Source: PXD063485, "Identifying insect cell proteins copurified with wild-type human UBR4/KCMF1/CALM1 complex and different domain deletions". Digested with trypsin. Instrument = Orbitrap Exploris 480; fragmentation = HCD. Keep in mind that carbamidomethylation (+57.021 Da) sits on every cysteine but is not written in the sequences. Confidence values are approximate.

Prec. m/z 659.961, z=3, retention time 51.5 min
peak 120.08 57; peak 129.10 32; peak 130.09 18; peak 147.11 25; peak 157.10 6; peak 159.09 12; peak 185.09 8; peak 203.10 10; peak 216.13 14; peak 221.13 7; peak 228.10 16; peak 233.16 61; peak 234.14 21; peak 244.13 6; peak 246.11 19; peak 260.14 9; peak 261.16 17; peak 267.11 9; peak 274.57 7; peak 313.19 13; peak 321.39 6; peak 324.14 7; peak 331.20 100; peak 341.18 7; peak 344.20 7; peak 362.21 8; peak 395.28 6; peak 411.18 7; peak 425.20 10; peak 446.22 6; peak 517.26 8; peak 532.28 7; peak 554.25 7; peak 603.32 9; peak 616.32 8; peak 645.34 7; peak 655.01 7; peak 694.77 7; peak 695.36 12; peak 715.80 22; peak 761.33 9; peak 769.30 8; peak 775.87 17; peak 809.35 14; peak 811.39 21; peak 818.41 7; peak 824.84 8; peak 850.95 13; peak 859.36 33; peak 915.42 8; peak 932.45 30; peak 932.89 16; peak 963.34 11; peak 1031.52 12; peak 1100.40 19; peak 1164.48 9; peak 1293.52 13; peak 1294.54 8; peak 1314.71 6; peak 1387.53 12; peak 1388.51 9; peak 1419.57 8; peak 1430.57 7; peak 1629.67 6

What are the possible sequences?
LFTWHECDKEDADPSK
Confidence in the match: 99%
Not ruled out: n/a

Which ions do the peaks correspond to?
y3 = 331.20 | a2 = 233.16 | immonium F = 120.08 | y14^2 = 859.36 | y1-H2O = 129.10 | y1 = 147.11 | y12^2 = 715.80 | y2 = 234.14 | y1-NH3 = 130.09 | b2 = 261.16 | y15^2 = 932.89 | y2-H2O = 216.13 | y11 = 1293.52 | y3-H2O = 313.19 | immonium W = 159.09 | internal-TWH = 425.20 | y10 = 1164.48 | internal-HE = 267.11 | y7 = 761.33 | b3 = 362.21 | internal-PS = 185.09 | y5 = 517.26 | internal-WH = 324.14 | y12 = 1430.57 | b3-H2O = 344.20 | internal-DK = 244.13 | y4 = 446.22 | b13-H2O = 1629.67 | y3-H2O^2 = 157.10

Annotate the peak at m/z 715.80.
The ion at m/z 715.80 is y12^2, corresponding to the last 12 residues (HECDKEDADPSK), charge 2+.

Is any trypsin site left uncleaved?
Total missed: 1 (after K9).

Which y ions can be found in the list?
y1, y2, y3, y4, y5, y7, y10, y11, y12, y14 and y15.

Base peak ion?
Peak m/z 331.20 -> y3: the last 3 residues (PSK), charge 1+.